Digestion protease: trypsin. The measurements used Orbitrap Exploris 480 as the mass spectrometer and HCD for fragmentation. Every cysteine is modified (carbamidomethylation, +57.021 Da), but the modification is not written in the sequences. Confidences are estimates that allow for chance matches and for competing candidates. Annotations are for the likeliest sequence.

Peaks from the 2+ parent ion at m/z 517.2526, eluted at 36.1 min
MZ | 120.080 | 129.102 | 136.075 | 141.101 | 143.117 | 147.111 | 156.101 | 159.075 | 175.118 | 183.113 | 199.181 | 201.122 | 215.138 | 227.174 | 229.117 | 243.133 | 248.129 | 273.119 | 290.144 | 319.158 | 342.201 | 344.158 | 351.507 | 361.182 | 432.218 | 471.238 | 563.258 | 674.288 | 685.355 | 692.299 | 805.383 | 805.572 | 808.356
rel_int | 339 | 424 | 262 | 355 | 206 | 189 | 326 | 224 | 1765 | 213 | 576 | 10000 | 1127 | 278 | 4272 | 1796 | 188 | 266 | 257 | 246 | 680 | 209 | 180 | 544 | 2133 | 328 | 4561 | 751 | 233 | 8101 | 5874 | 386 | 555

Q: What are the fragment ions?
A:
175.12 y(1)
199.18 II-CO internal
201.12 a(2)
215.14 IE-CO internal
227.17 II internal
229.12 b(2)
243.13 IE internal
273.12 y(2)-NH3
290.14 y(2)
342.20 b(3)
344.16 y(3)-NH3
361.18 y(3)
432.22 y(4)
471.24 b(4)
563.26 y(5)
674.29 y(6)-H2O
692.30 y(6)
805.38 y(7)

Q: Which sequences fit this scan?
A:
  DIIEMAADR, probability 99%

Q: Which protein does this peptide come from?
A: Ribonucleoside-diphosphate reductase large subunit (rnr-1, Q03604), residues 696 to 704.